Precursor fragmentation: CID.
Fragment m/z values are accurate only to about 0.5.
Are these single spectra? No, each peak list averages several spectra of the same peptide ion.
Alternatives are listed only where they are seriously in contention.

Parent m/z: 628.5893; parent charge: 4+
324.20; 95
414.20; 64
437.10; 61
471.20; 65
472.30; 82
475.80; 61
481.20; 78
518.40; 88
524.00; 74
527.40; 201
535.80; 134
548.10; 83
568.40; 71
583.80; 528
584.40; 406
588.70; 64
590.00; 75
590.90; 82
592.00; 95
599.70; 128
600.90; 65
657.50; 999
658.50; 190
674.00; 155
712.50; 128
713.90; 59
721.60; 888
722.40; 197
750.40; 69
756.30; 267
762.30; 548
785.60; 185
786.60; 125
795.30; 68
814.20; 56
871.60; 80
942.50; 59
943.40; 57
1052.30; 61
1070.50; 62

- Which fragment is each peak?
  b5 = 414.20, b11(2+) = 535.80, y14(3+) = 548.10, y10(2+) = 583.80, b12-18(2+) = 590.90, b12(2+) = 599.70, b7 or y11(2+) = 657.50, y12(2+) = 721.60, b8 or y20-18(3+) = 756.30, y20(3+) = 762.30, y13(2+) = 785.60, y21(3+) = 795.30, b9 = 871.60, b10 = 942.50, b11 = 1070.50

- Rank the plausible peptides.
  AGVSVKDVDAQQFINAYAAFLKR
P(correct): 0.99

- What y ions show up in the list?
  y10, y12, y13, y14, y20 and y21.

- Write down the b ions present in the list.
  b5, b9, b10, b11 and b12.

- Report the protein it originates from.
  Small ribosomal subunit protein eS19B (rps1902, P79016), residues 2 to 24.